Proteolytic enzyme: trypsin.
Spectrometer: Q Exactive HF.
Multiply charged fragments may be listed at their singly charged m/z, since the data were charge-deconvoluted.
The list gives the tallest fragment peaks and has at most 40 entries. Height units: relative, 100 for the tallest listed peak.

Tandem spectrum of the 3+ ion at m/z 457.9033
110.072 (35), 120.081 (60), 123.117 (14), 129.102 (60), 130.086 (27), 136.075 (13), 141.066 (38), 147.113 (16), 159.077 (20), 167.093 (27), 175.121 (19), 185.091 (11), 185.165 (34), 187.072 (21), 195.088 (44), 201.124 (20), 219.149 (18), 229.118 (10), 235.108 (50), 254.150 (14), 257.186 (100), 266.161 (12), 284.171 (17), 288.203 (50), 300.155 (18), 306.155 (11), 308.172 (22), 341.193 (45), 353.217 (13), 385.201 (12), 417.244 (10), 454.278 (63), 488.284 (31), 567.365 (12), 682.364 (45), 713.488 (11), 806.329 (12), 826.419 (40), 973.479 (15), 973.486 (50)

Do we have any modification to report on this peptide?
Yes (carbamidomethylation on H8).

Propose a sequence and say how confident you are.
ADLVFGSH(cam)AELR (90%)

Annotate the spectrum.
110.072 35 imm(H)
120.081 60 imm(F)
123.117 14 unknown
129.102 60 unknown
130.086 27 unknown
136.075 13 unknown
141.066 38 unknown
147.113 16 unknown
159.077 20 a2+
167.093 27 unknown
175.121 19 y1+
185.091 11 unknown
185.165 34 unknown
187.072 21 b2+
195.088 44 unknown
201.124 20 unknown
219.149 18 unknown
229.118 10 unknown
235.108 50 unknown
254.150 14 unknown
257.186 100 unknown
266.161 12 unknown
284.171 17 unknown
288.203 50 y2+
300.155 18 b3+
306.155 11 unknown
308.172 22 unknown
341.193 45 unknown
353.217 13 unknown
385.201 12 y6++
417.244 10 y3+
454.278 63 unknown
488.284 31 y4+
567.365 12 unknown
682.364 45 y5+
713.488 11 unknown
806.329 12 unknown
826.419 40 y7+
973.479 15 unknown
973.486 50 y8+

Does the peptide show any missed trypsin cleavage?
Zero.